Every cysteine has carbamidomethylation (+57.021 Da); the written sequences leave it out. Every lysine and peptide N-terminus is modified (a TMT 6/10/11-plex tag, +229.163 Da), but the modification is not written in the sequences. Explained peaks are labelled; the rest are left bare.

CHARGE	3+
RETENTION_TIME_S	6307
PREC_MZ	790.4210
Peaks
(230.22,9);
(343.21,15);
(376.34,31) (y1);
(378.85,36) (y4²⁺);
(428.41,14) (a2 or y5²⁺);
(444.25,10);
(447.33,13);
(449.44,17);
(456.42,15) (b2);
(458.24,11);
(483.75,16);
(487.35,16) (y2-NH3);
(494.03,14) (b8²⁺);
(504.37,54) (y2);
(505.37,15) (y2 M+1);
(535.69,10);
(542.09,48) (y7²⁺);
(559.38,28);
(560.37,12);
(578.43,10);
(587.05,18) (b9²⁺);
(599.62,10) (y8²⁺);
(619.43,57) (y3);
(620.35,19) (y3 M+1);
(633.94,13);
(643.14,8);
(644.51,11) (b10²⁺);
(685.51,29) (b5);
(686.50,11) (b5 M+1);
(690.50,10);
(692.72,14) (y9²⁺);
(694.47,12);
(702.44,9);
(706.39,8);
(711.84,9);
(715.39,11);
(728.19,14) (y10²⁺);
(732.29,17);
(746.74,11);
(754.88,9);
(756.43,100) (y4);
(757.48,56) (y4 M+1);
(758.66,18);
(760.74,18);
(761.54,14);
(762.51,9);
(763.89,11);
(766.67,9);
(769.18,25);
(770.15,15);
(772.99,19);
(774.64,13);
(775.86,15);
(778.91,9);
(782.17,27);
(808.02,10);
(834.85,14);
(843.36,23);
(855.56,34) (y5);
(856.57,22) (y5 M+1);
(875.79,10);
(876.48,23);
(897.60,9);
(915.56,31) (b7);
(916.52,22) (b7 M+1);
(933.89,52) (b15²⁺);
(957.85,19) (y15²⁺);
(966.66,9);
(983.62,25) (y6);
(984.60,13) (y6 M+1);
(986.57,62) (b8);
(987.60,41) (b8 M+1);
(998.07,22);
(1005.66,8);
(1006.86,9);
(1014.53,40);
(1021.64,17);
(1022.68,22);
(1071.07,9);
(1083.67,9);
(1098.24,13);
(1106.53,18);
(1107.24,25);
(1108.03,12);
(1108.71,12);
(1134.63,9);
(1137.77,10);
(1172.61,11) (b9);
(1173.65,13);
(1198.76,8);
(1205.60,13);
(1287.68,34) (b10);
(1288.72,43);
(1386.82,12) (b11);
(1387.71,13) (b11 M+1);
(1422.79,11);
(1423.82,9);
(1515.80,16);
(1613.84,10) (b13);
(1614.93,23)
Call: IIGGDTEAWDVQVHDQK
Conf.: 99%
Mods: only the fixed ones | Elemental formula: C99[13C]8H167N25[15N]2O33 | Calculated monoisotopic mass: 2368.2429 Da | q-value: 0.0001 | Protein match: RIB43A-like with coiled-coils protein 2 (RIBC2, Q9H4K1) | Species: Homo sapiens | Precursor neutral mass: 2368.241 Da | Stretches of unproven order: I1-I2, G3-D5, T6-E7

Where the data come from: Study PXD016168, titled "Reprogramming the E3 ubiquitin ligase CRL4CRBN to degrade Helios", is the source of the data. Sample organism: Homo sapiens. Experimental condition: run type: fraction series; strain: Jurkat; material: cells; health: T-cell acute lymphoblastic leukemia cell line; time: 4 hours; tmt channels: vehicle (DMSO) x3, ALV1 1 µM, ALV2 1 µM; fraction: 11. The proteins had been digested by trypsin. MS instrument: Orbitrap Fusion Lumos | fragmentation: CID. Fragment tolerance: 0.5 m/z.